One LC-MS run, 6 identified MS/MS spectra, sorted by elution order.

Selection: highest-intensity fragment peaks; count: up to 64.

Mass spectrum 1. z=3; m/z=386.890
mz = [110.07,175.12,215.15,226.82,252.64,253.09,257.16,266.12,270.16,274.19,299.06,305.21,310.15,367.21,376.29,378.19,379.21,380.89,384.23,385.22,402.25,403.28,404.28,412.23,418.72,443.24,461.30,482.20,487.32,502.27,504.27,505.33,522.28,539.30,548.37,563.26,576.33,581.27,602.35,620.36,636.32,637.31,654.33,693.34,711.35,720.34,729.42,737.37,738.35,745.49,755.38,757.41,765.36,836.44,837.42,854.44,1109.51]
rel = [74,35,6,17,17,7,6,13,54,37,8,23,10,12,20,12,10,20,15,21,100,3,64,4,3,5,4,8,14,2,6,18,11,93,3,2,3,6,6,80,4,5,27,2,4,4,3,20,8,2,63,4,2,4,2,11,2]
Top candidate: (+304.21)-VTDHQVR
Assignment confidence: 0.99
Alternatives: n/a
Mods: a TMTpro tag on the N-terminus | Formula: C43[13C]7H84N14[15N]2O15
Fragment assignments:
| m/z | ion |
|---|---|
| 110.07 | imm(H) |
| 175.12 | y1 |
| 253.09 | DH internal |
| 257.16 | y2-NH3 |
| 266.12 | HQ internal |
| 270.16 | y4++ |
| 274.19 | y2 |
| 305.21 | whole tag |
| 376.29 | a1 |
| 378.19 | y6++ |
| 379.21 | b4++ |
| 380.89 | parent-H2O+++ |
| 384.23 | y3-H2O |
| 385.22 | y3-NH3 |
| 402.25 | y3 |
| 404.28 | b1 |
| 443.24 | b5++ |
| 482.20 | TDHQ internal |
| 487.32 | b2-H2O |
| 505.33 | b2 |
| 522.28 | y4-NH3 |
| 539.30 | y4 |
| 602.35 | b3-H2O |
| 620.36 | b3 |
| 636.32 | y5-H2O |
| 637.31 | y5-NH3 |
| 654.33 | y5 |
| 729.42 | a4 |
| 737.37 | y6-H2O |
| 738.35 | y6-NH3 |
| 755.38 | y6 |
| 757.41 | b4 |

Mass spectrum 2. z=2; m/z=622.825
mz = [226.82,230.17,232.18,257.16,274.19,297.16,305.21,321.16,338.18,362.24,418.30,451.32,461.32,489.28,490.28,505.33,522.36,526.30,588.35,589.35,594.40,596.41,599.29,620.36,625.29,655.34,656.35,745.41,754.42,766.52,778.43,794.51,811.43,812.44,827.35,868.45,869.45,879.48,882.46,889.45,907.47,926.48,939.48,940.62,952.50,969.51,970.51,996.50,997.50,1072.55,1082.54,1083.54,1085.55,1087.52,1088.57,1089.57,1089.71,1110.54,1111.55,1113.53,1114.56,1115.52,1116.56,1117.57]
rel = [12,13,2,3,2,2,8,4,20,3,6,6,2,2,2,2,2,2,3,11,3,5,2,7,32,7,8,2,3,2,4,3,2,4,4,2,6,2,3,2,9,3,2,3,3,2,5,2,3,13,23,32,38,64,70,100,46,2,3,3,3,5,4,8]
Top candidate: (+304.21)-LSDGTEYR
Assignment confidence: 0.90
Alternatives: n/a
Mods: a TMTpro tag on the N-terminus | Formula: C47[13C]7H86N12[15N]2O19
Fragment assignments:
| m/z | ion |
|---|---|
| 305.21 | whole tag |
| 321.16 | y2-NH3 |
| 338.18 | y2 |
| 418.30 | b1 |
| 505.33 | b2 |
| 620.36 | b3 |
| 625.29 | y5 |
| 778.43 | b5 |
| 827.35 | y7 |
| 879.48 | a6 |
| 889.45 | b6-H2O |
| 907.47 | b6 |

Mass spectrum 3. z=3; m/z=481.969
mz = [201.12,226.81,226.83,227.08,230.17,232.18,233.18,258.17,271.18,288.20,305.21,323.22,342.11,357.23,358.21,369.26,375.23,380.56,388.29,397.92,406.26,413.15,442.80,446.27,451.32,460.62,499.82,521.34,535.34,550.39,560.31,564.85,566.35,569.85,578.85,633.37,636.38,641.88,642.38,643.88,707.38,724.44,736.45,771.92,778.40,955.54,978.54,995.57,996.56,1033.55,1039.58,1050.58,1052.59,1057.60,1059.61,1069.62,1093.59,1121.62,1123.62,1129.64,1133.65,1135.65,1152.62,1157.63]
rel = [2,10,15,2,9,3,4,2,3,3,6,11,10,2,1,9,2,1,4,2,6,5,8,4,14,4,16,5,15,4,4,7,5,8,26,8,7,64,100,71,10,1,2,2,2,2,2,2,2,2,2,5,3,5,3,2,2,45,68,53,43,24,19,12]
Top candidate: (+304.21)-K(+304.21)FNASIR
Assignment confidence: 0.90
Alternatives: n/a
Mods: a TMTpro tag on the N-terminus and a TMTpro tag on K1 | Formula: C53[13C]14H112N14[15N]4O16
Fragment assignments:
| m/z | ion |
|---|---|
| 271.18 | y2-NH3 |
| 288.20 | y2 |
| 305.21 | whole tag |
| 357.23 | y3-H2O |
| 358.21 | y3-NH3 |
| 369.26 | b1++ |
| 375.23 | y3 |
| 442.80 | b2++ |
| 446.27 | y4 |
| 499.82 | b3++ |
| 535.34 | b4++ |
| 560.31 | y5 |
| 569.85 | b5-H2O++ |
| 578.85 | b5++ |
| 707.38 | y6 |

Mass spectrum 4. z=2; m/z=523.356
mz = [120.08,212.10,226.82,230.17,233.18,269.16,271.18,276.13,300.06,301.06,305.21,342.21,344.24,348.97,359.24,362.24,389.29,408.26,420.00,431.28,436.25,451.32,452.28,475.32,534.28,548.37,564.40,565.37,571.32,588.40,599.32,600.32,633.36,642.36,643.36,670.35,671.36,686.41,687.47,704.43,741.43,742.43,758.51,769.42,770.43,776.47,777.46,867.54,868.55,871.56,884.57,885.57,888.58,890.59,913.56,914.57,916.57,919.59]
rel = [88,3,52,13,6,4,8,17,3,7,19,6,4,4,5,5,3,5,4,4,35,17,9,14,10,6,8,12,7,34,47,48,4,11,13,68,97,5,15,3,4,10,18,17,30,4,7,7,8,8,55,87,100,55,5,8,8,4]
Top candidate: (+304.21)-GLIVALR
Assignment confidence: 0.90
Alternatives: n/a
Mods: a TMTpro tag on the N-terminus | Formula: C42[13C]7H89N11[15N]2O11
Fragment assignments:
| m/z | ion |
|---|---|
| 271.18 | y2-NH3 |
| 305.21 | whole tag |
| 342.21 | y3-NH3 |
| 359.24 | y3 |
| 362.24 | b1 |
| 475.32 | b2 |
| 588.40 | b3 |
| 687.47 | b4 |
| 758.51 | b5 |

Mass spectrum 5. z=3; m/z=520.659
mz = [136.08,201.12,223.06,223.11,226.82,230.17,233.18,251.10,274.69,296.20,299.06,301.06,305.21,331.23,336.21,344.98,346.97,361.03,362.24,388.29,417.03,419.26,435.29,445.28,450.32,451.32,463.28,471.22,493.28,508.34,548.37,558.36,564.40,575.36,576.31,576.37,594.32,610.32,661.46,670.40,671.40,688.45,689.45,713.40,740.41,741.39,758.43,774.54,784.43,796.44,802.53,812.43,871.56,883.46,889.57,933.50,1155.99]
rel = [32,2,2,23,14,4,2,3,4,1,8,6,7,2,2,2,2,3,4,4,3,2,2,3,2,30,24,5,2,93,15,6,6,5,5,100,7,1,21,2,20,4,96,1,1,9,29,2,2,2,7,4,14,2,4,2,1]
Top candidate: (+304.21)-GTLLISYGK(+304.21)
Assignment confidence: 0.99
Alternatives: n/a
Mods: a TMTpro tag on the N-terminus and a TMTpro tag on K9 | Formula: C60[13C]14H124N12[15N]4O19
Fragment assignments:
| m/z | ion |
|---|---|
| 136.08 | imm(Y) |
| 201.12 | IS internal |
| 223.11 | SY-CO internal |
| 251.10 | SY internal |
| 305.21 | whole tag |
| 336.21 | y3++ |
| 362.24 | b1 |
| 435.29 | a2 |
| 451.32 | y1 |
| 463.28 | b2 |
| 508.34 | y2 |
| 548.37 | a3 |
| 558.36 | b3-H2O |
| 576.37 | b3 |
| 661.46 | a4 |
| 671.40 | y3 |
| 689.45 | b4 |
| 758.43 | y4 |
| 774.54 | a5 |
| 802.53 | b5 |
| 871.56 | b6-H2O |
| 889.57 | b6 |

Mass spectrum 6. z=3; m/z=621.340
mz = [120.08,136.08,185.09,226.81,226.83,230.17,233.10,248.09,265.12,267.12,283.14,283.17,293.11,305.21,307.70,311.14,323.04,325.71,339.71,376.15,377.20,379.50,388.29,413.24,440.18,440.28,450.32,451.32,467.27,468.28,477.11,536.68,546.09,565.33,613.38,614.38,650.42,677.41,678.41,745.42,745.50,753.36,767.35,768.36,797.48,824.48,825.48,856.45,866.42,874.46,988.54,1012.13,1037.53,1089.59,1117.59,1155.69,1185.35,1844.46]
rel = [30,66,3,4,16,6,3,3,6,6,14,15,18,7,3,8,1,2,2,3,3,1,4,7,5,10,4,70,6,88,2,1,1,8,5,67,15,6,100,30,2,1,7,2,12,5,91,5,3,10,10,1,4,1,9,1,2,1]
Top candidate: (+304.21)-YPIFYEMYK(+304.21)
Assignment confidence: 0.99
Alternatives: n/a
Mods: a TMTpro tag on the N-terminus and a TMTpro tag on K9 | Formula: C79[13C]14H134N12[15N]4O21S
Fragment assignments:
| m/z | ion |
|---|---|
| 120.08 | imm(F) |
| 136.08 | imm(Y) |
| 265.12 | YE-CO internal |
| 283.14 | FY-CO internal |
| 293.11 | YE internal |
| 305.21 | whole tag |
| 307.70 | y2++ |
| 311.14 | FY internal |
| 440.18 | FYE internal |
| 440.28 | a1 |
| 451.32 | y1 |
| 468.28 | b1 |
| 565.33 | b2 |
| 614.38 | y2 |
| 650.42 | a3 |
| 678.41 | b3 |
| 745.42 | y3 |
| 797.48 | a4 |
| 825.48 | b4 |
| 856.45 | y4-H2O |
| 874.46 | y4 |
| 988.54 | b5 |
| 1037.53 | y5 |
| 1089.59 | a6 |
| 1117.59 | b6 |

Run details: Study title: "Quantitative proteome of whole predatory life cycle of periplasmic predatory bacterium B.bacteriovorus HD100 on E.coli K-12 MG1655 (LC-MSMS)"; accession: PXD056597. The material is from Bdellovibrio bacteriovorus HD100. Proteins were subjected to digestion with trypsin. Acquisition was done on Orbitrap Fusion Lumos.